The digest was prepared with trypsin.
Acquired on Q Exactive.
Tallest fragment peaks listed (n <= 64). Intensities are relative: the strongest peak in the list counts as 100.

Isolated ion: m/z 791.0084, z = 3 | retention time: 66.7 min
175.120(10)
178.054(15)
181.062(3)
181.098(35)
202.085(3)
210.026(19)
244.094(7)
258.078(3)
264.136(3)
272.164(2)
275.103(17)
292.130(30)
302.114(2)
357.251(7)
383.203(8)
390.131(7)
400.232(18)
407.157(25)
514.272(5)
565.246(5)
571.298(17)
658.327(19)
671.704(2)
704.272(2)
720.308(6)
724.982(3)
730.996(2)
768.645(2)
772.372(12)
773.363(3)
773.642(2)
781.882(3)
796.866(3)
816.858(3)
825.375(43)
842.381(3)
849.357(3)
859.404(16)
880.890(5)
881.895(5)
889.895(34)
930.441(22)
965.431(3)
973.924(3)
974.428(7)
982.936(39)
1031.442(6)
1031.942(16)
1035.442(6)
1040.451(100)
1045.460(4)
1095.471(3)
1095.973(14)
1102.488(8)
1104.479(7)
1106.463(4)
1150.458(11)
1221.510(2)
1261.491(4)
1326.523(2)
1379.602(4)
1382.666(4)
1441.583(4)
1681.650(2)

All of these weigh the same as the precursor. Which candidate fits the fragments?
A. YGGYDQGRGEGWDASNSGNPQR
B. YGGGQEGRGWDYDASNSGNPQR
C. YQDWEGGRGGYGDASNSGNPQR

C. b and y ions matched in the spectrum: 11 for A, 11 for B and 21 for C.

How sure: 99%
Explained peaks: 175.120 (y1) | 244.094 (internal-QD) | 264.136 (a2) | 275.103 (b2-NH3) | 292.130 (b2) | 302.114 (internal-DW) | 383.203 (y3-NH3) | 390.131 (b3-NH3) | 400.232 (y3) | 407.157 (b3) | 514.272 (y4) | 571.298 (y5) | 658.327 (y6) | 704.272 (b5-H2O) | 772.372 (y7) | 796.866 (y16++) | 816.858 (y17-NH3++) | 825.375 (y17++) | 842.381 (y8-NH3) | 859.404 (y8) | 880.890 (y18-H2O++) | 889.895 (y18++) | 930.441 (y9) | 973.924 (y19-H2O++) | 982.936 (y19++) | 1031.442 (b9-H2O) | 1031.942 (y20-NH3++) | 1040.451 (y20++) | 1045.460 (y10) | 1095.471 (y21-H2O++) | 1095.973 (y21-NH3++) | 1102.488 (y11) | 1104.479 (y21++) | 1106.463 (b10) | 1379.602 (y14) | 1441.583 (b13)